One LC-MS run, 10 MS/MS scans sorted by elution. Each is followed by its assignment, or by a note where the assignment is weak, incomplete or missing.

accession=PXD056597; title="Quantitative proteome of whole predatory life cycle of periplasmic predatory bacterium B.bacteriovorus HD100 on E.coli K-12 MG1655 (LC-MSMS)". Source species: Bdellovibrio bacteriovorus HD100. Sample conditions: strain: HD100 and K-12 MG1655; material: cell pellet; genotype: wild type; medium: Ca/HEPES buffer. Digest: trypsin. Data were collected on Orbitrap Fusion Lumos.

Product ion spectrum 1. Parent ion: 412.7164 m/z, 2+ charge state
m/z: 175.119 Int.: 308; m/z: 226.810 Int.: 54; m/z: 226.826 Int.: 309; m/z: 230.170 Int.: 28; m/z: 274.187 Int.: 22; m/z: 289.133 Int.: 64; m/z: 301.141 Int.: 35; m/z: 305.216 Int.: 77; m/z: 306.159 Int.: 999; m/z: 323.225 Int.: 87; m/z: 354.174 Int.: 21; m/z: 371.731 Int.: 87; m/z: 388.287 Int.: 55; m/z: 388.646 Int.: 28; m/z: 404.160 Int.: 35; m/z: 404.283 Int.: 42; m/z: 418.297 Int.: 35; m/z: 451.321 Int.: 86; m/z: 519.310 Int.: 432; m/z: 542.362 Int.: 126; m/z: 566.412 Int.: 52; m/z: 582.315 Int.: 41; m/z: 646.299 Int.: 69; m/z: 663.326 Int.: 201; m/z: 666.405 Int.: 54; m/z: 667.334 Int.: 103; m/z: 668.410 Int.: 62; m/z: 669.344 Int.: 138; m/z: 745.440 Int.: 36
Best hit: none found

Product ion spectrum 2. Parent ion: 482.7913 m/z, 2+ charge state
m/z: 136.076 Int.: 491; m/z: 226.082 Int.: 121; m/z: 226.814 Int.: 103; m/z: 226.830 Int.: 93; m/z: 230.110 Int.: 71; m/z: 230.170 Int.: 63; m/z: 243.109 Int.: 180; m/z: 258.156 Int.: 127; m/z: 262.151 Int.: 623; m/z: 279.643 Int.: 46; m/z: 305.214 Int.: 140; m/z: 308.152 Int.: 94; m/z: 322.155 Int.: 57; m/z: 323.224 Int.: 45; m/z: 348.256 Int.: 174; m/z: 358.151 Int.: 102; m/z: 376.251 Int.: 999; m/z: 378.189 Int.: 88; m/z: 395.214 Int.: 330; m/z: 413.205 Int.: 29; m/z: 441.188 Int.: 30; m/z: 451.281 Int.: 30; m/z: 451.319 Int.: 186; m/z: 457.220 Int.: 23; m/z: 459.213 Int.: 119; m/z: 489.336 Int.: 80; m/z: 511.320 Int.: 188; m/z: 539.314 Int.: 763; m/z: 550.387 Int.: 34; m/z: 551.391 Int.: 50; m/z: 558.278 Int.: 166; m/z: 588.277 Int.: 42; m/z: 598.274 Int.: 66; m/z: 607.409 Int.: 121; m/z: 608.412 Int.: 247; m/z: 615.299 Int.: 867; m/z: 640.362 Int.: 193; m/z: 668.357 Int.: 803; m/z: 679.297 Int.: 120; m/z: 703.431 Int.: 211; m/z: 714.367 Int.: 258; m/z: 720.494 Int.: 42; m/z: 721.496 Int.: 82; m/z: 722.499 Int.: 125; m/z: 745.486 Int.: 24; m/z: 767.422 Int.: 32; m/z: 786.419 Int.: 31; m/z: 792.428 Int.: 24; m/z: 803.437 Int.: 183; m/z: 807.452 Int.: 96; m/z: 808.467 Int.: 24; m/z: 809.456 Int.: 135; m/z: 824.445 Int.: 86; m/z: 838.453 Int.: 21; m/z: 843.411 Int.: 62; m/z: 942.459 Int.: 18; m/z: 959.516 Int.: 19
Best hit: no peptide assigned
Some peaks fit a peptide that may have been co-isolated: (tmtpro)-AYEVGYHM(ox)R (3+), giving y2 322.16, y3 459.21, b2 539.31, b3 668.36, y5 679.30, b4 767.42, b5 824.45

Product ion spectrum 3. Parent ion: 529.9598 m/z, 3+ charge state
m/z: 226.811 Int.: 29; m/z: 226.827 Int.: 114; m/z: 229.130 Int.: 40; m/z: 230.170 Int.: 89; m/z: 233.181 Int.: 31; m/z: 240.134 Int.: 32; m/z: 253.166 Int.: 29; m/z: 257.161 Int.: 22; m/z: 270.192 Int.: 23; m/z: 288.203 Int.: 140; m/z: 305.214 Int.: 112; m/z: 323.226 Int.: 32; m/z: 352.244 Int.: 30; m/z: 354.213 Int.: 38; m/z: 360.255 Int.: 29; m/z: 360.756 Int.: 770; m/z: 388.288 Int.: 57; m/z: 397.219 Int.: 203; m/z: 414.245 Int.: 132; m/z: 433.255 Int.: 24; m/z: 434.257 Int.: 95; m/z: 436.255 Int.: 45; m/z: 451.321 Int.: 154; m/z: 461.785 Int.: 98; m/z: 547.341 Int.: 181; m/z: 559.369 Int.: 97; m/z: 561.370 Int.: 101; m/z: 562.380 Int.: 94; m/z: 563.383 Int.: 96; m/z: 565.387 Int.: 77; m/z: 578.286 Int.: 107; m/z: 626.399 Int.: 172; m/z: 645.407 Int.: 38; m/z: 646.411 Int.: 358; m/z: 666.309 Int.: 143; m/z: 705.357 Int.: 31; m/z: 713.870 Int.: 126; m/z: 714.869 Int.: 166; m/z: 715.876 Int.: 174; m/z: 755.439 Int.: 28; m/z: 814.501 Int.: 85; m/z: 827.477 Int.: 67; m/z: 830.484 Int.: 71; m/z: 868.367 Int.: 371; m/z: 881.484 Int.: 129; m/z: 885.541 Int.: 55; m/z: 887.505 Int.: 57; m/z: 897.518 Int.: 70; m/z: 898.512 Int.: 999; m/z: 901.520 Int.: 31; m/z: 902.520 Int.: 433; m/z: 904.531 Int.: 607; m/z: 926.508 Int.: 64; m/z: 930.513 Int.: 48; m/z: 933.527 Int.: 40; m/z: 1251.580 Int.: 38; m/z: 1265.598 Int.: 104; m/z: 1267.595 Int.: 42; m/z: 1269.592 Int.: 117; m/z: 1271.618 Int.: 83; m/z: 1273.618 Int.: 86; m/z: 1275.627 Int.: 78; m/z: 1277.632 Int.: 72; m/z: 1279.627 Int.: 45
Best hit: unassigned

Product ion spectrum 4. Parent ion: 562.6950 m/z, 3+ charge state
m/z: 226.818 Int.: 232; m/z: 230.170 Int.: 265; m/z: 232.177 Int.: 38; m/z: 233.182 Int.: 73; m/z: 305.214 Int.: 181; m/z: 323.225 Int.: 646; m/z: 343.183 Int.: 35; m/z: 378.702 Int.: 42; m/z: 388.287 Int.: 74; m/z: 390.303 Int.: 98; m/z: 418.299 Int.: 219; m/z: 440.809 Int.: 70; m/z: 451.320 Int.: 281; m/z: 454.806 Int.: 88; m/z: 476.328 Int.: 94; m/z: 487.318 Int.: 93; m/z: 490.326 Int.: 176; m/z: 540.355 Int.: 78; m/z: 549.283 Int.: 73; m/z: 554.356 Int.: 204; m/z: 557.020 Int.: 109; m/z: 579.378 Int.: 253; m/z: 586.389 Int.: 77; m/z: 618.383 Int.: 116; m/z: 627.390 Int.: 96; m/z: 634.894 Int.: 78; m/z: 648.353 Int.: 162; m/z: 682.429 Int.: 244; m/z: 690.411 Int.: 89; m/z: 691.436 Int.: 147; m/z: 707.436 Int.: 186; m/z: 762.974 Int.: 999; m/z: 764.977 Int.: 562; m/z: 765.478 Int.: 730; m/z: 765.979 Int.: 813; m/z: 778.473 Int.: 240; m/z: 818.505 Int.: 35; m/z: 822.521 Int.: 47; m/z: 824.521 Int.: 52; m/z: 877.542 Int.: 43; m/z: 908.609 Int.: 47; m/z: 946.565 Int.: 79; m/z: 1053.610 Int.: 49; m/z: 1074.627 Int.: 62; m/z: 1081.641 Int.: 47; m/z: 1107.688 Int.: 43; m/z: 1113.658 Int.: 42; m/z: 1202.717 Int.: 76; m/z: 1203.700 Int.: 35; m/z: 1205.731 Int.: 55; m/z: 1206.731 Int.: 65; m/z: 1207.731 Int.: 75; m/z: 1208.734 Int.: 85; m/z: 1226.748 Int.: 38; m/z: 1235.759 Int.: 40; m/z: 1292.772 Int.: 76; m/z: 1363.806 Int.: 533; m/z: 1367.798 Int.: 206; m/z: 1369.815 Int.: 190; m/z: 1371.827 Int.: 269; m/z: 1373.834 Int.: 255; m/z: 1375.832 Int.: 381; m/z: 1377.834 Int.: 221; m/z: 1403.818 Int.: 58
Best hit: (tmtpro)-IEK(tmtpro)GAQK(tmtpro) (toss-up)
Matched peaks:
305.21 tag ion
390.30 a1
418.30 b1
451.32 y1
490.33 b3^2
554.36 b5^2
557.02 prec-NH3^3
579.38 y2
618.38 b6^2
634.89 y6^2
690.41 y4-NH3
707.44 y4
1235.76 b6

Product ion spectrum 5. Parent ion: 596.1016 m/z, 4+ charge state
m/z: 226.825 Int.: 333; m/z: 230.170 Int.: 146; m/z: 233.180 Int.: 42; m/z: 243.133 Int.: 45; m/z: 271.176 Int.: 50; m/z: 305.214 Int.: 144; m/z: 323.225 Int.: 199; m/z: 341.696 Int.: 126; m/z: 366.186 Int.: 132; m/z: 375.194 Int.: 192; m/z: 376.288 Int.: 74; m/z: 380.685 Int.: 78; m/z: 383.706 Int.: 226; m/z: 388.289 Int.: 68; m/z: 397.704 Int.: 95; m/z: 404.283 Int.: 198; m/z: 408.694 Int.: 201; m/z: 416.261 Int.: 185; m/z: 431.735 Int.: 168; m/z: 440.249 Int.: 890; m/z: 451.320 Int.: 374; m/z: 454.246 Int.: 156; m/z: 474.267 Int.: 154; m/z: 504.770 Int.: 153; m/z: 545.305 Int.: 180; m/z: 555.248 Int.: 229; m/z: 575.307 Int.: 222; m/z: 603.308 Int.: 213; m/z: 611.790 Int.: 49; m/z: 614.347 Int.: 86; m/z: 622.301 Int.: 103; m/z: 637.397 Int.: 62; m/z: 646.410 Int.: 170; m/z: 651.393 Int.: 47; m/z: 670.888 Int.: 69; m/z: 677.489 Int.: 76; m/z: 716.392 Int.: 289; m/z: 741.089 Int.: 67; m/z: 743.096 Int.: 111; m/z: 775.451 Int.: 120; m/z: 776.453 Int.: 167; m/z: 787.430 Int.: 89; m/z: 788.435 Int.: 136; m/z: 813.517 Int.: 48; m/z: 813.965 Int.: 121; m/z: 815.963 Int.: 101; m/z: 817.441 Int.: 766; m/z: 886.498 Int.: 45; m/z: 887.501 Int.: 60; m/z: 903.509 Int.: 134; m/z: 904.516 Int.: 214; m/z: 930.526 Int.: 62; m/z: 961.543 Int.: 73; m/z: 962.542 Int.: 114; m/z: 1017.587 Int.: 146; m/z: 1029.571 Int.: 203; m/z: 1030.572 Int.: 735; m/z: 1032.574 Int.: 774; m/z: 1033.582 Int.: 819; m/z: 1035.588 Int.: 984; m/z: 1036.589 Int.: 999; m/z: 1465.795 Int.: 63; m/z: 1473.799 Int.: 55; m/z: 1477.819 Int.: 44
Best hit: unidentified

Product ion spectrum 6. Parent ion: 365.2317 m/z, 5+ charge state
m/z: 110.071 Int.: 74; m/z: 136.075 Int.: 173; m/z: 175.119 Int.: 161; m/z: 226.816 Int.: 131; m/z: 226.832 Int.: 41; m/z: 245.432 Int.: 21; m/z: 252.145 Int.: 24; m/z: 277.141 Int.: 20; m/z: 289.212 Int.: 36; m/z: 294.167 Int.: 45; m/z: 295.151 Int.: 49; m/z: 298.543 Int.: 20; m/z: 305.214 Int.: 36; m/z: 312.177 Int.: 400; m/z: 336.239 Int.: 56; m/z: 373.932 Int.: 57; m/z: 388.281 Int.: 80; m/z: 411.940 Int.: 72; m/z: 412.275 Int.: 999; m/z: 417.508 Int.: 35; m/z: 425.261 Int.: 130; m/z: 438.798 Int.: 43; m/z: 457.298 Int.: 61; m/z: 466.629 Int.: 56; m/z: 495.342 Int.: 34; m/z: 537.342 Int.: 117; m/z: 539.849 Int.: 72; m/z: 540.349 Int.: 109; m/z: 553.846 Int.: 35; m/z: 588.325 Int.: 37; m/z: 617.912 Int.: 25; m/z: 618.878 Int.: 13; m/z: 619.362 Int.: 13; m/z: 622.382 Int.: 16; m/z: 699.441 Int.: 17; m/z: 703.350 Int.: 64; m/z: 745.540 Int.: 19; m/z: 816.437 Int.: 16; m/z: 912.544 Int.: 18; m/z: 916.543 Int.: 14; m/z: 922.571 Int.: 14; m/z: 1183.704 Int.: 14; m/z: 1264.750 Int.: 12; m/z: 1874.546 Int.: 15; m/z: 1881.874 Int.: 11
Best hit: (tmtpro)-RK(tmtpro)LLDYLHR (near certain)
Matched peaks:
110.07 imm. H
136.08 imm. Y
175.12 y1
294.17 y2-H2O
295.15 y2-NH3
298.54 b2^3
305.21 tag ion
312.18 y2
336.24 b3^3
373.93 b4^3
412.28 b5^3
425.26 y3
438.80 b2-NH3^2
466.63 b6^3
495.34 b3-NH3^2
588.33 y4
617.91 b5^2
699.44 b6^2
703.35 y5
816.44 y6

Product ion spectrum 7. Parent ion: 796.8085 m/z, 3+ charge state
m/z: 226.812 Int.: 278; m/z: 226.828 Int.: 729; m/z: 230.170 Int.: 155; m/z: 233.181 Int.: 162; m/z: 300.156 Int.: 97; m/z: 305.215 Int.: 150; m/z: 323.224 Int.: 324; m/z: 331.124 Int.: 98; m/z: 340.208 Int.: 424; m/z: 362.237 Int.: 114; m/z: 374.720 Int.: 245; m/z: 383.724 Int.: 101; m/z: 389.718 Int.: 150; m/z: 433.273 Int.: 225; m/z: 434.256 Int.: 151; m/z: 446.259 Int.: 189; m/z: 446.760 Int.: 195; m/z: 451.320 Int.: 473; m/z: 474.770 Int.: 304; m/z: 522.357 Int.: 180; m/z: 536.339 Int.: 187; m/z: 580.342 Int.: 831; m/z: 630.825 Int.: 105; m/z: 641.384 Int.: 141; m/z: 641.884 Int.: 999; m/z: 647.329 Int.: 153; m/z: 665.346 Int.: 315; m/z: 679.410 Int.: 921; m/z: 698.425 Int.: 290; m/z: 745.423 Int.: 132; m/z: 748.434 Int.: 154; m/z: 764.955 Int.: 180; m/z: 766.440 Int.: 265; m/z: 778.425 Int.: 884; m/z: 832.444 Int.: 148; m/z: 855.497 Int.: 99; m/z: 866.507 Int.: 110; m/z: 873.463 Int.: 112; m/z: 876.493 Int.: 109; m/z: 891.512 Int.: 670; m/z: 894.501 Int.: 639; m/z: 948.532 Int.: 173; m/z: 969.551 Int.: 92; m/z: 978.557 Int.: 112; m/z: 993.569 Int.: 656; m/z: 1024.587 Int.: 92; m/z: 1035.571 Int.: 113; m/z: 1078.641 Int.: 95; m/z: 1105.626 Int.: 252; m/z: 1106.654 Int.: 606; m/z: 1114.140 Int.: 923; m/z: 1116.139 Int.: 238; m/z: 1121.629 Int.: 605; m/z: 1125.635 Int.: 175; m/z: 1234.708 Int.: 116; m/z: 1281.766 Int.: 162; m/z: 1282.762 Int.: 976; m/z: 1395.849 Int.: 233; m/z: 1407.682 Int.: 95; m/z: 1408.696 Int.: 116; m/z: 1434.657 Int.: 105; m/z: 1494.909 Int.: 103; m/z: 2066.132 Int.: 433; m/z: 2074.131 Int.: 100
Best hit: no confident match

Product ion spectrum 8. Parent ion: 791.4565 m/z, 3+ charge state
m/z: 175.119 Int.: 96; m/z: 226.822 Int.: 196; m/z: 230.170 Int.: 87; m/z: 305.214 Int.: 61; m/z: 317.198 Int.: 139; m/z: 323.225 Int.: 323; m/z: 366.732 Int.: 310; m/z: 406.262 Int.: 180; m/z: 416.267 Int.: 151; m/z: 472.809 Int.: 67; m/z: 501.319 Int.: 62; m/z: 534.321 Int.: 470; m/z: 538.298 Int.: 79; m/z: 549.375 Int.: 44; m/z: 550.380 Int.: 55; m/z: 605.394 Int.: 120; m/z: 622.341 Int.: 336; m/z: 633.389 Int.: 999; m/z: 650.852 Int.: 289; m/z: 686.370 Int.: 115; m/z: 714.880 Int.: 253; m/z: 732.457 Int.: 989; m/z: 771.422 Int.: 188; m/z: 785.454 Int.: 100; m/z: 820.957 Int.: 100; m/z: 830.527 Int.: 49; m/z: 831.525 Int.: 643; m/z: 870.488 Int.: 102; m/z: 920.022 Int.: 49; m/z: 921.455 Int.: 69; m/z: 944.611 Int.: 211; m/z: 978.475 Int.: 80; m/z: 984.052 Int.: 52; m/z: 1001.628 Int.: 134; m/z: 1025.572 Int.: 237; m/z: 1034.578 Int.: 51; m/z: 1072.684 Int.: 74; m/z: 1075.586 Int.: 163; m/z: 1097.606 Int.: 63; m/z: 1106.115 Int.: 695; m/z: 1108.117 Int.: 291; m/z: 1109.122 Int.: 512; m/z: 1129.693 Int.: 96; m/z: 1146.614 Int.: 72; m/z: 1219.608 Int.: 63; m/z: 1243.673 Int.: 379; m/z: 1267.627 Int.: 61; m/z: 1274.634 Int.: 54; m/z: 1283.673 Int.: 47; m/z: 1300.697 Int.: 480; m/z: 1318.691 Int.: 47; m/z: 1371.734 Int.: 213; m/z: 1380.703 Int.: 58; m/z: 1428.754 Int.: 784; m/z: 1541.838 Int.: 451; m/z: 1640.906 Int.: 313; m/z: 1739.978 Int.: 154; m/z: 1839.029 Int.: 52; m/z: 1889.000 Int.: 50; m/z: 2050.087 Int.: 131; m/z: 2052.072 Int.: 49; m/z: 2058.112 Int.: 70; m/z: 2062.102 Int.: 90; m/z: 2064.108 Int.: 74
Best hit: no reliable match

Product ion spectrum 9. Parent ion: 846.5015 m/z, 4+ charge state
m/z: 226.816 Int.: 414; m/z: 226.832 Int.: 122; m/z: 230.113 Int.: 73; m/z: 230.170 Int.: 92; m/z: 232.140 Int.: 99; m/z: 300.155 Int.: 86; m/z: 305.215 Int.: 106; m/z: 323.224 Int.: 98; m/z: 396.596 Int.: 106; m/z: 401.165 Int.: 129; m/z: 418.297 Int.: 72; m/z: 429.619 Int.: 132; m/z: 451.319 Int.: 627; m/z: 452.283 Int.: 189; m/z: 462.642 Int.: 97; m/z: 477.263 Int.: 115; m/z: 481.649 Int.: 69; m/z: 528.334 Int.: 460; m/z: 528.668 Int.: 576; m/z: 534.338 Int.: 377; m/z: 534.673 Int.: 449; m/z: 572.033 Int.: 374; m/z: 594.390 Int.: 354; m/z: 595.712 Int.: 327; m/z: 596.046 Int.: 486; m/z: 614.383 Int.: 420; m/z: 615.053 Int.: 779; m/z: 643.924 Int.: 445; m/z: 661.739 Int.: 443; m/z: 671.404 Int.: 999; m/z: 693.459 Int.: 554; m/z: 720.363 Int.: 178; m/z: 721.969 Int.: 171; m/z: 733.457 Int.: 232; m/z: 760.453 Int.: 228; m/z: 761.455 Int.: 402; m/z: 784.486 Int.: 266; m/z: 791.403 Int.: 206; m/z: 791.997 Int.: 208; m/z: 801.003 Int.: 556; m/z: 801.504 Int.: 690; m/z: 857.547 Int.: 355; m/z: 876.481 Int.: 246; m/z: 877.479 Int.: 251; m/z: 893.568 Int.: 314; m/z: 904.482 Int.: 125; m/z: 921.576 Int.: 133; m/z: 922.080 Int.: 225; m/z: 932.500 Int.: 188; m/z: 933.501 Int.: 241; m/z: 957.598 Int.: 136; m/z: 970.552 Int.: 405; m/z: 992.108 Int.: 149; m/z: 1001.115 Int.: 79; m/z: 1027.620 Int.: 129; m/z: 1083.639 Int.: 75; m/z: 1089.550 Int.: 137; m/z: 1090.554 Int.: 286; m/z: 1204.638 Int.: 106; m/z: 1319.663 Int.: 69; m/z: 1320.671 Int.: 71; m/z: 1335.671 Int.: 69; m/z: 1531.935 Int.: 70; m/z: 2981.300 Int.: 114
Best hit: (tmtpro)-K(tmtpro)HSIIVVGTGLAGASAAASLGELGYK(tmtpro) (near certain)
Matched peaks:
230.11 internal-ASA
300.16 internal-LGE
305.22 tag ion
396.60 b5^3
429.62 b6^3
451.32 y1
462.64 b7^3
477.26 y6-NH3^2
481.65 b8^3
534.34 b10^3
534.67 b10^3 isotope
572.03 b11^3
594.39 b5^2
595.71 b12^3
596.05 b12^3 isotope
614.38 y2
643.92 b6^2
671.40 y3
693.46 b7^2
721.97 b8^2
784.49 y4
792.00 b10-H2O^2
801.00 b10^2
801.50 b10^2 isotope
857.55 b11^2
921.58 b13^2
922.08 b13^2 isotope
970.55 y6
1027.62 b16-NH3^2
1083.64 y7

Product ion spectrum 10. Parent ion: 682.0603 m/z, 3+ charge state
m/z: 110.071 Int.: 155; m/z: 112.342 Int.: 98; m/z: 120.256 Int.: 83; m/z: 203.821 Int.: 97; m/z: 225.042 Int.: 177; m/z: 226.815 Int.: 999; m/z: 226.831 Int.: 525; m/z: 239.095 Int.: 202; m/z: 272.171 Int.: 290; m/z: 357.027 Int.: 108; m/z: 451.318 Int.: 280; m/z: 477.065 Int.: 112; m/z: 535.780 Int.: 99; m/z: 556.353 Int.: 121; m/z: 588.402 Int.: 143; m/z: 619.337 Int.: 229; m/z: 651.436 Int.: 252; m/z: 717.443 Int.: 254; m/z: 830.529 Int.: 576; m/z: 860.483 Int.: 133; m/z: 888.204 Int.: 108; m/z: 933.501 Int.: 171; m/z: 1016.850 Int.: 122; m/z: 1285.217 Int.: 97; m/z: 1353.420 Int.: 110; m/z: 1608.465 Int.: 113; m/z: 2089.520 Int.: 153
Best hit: none found